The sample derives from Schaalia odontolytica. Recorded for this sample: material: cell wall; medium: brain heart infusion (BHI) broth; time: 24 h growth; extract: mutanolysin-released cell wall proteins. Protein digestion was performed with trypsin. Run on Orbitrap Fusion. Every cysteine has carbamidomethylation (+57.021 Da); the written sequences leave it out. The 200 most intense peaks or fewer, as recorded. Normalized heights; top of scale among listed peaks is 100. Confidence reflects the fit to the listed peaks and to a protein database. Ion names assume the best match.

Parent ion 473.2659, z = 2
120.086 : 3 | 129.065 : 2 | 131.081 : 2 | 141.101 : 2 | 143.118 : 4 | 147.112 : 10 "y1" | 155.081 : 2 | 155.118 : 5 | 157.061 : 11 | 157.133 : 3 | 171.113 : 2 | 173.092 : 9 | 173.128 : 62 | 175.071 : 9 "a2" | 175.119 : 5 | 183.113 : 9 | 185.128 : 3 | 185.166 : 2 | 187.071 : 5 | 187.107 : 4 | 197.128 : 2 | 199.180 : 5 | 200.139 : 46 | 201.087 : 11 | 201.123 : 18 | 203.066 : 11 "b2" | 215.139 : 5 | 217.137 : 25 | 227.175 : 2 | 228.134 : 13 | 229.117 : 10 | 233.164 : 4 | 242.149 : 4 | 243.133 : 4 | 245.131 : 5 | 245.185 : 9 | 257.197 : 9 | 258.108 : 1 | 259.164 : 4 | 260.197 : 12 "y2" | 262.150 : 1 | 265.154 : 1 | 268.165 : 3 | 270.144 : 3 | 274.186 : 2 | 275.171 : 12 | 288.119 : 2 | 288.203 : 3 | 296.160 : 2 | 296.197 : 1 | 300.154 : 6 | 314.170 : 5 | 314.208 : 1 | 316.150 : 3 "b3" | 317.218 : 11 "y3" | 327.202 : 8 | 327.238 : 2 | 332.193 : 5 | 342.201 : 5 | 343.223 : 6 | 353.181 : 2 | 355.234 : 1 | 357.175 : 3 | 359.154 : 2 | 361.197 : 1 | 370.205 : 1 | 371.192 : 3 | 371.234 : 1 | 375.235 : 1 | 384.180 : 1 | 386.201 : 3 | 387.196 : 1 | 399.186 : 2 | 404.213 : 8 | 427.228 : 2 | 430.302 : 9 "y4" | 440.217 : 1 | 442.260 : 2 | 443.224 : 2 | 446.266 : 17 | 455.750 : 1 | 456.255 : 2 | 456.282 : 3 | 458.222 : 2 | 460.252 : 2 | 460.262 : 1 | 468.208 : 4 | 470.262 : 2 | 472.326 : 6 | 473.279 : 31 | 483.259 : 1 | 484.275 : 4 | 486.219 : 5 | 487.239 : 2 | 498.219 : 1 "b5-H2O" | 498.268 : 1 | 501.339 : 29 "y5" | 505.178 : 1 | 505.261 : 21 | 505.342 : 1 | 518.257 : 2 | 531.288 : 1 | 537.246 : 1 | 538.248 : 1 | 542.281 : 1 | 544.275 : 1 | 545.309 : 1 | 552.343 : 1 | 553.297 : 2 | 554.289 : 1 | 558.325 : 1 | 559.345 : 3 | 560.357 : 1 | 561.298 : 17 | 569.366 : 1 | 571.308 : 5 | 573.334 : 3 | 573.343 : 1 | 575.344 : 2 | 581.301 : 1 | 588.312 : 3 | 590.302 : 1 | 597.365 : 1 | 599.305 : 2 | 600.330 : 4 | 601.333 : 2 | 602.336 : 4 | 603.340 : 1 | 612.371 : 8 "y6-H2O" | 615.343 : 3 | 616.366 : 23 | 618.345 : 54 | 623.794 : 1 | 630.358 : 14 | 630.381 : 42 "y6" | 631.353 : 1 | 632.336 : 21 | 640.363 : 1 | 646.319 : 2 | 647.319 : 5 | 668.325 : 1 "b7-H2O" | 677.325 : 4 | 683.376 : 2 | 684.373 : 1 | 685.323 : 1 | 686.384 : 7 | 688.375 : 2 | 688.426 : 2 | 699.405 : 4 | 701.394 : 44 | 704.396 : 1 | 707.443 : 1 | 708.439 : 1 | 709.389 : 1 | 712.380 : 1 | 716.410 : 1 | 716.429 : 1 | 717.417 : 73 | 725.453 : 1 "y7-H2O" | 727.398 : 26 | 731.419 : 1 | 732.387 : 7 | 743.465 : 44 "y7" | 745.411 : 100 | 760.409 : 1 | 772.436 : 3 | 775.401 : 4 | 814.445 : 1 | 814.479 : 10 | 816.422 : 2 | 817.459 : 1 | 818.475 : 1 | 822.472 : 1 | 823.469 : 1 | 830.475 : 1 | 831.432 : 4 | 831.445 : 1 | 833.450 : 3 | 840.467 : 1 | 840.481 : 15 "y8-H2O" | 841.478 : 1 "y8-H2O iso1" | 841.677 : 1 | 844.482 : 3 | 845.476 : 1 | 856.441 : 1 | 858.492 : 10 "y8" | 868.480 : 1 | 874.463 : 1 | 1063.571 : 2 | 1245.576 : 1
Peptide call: SDLEALGLK (high, 99%)
Modified residues: none; Theoretical neutral mass: 944.5179 Da; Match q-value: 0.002; Precursor neutral mass: 944.517 Da; Order not fixed by the main ion series: none